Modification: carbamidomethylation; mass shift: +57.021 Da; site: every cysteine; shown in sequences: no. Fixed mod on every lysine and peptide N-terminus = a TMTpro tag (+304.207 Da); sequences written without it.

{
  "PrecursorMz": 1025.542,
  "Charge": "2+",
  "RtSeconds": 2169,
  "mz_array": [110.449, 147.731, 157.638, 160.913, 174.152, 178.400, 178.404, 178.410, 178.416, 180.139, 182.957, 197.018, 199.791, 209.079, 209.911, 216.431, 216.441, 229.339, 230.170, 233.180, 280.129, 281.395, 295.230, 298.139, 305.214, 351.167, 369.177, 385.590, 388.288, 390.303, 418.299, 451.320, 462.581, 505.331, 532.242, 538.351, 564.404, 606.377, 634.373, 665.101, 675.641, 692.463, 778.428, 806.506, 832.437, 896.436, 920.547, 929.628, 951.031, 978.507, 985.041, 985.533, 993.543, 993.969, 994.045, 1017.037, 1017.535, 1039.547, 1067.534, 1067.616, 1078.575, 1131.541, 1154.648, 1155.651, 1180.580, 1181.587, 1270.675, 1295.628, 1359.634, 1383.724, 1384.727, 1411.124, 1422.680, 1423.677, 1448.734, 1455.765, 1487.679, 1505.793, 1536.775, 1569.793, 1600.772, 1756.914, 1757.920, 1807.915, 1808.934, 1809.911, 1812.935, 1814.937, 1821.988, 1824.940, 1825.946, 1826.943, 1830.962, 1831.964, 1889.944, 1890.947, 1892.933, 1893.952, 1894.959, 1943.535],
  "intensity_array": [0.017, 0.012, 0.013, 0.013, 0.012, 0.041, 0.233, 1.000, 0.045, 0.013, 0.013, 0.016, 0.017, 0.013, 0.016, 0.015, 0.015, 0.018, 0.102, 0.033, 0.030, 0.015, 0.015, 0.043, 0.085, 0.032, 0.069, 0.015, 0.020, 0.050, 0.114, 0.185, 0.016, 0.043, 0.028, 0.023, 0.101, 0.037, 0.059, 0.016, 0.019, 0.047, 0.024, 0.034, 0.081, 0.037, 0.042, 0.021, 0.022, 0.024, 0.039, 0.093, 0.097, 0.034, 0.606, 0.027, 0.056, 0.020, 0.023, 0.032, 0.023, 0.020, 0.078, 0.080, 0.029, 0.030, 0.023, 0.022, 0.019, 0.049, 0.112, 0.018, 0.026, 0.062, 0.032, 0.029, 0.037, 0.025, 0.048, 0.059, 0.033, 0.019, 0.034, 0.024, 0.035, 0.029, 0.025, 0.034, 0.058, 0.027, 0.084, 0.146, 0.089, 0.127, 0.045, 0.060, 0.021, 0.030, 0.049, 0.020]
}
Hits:
#1 LSEM[Oxidation]DSFNNQLK, 0.99
Molecular formula: C76[13C]14H146N18[15N]4O29S; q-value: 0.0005; Protein: Intersectin-2 (ITSN2, Q9NZM3); Protein positions: 610-621; Organism: Homo sapiens; Neutral mass: 2049.069 Da
Peaks accounted for: 451.320 (y1) | 418.299 (b1) | 564.404 (y2) | 993.543 (precursor-CH4SO²⁺) | 305.214 (intact tag) | 832.437 (b5-CH4SO) | 1155.651 (y7 13C) | 1154.648 (y7) | 634.373 (b3) | 1017.535 (precursor-NH3²⁺ 13C) | 390.303 (a1) | 692.463 (y3) | 505.331 (b2) | 920.547 (y5) | 896.436 (b5) | 606.377 (a3) | 806.506 (y4) | 1067.616 (y6) | 1181.587 (b8-CH4SO 13C) | 1180.580 (b8-CH4SO) | 1017.037 (precursor-NH3²⁺) | 1422.680 (b10-CH4SO)

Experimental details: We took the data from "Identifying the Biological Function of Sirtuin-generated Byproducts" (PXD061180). Sample: Homo sapiens. Conditions of this sample: strain: HCT116; material: cell lysate; extract: soluble fraction after 48-58 °C heat gradient; multiplexed treatments: water control, O-acetyl-ADP-ribose, ADP-ribose, nicotinamide, NAD, AMP (1 mM each). The proteins underwent trypsin digestion. Setup: Orbitrap Fusion Lumos, HCD.